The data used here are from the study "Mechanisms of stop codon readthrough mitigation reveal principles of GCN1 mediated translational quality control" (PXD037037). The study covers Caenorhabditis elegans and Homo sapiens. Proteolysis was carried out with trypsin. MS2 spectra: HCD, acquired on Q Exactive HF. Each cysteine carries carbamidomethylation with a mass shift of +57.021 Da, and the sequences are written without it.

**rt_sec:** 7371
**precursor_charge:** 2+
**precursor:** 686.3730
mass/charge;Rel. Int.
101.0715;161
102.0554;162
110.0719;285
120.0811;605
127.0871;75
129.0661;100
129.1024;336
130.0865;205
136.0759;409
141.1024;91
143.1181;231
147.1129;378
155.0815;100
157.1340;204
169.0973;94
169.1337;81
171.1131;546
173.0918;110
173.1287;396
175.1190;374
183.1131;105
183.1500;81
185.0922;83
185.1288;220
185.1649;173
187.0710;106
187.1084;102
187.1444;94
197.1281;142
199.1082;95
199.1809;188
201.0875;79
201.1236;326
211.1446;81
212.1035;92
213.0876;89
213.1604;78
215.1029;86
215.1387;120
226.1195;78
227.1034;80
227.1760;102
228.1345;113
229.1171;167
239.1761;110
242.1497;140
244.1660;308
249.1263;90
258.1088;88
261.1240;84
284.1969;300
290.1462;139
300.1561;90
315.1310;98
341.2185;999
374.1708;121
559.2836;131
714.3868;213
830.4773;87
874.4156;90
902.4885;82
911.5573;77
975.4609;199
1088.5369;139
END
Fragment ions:
102.0554,E immonium
120.0811,F immonium
129.1024,y1-H2O+
130.0865,y1-NH3+
143.1181,a2+
147.1129,y1+
171.1131,b2+
244.1660,y2+
284.1969,b3+
341.2185,y3+
374.1708,int. PFE
714.3868,y6+
874.4156,y7+
902.4885,b8+
975.4609,y8+
1088.5369,y9+
Match: VAILTCPFEPPK - high
Elemental formula: C64H102N14O17S | Precursor error: +3.4 ppm | Intensity explained: 43% | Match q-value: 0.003 | Taxon: Caenorhabditis elegans | Stretches of unproven order: V1-A2, P7-F8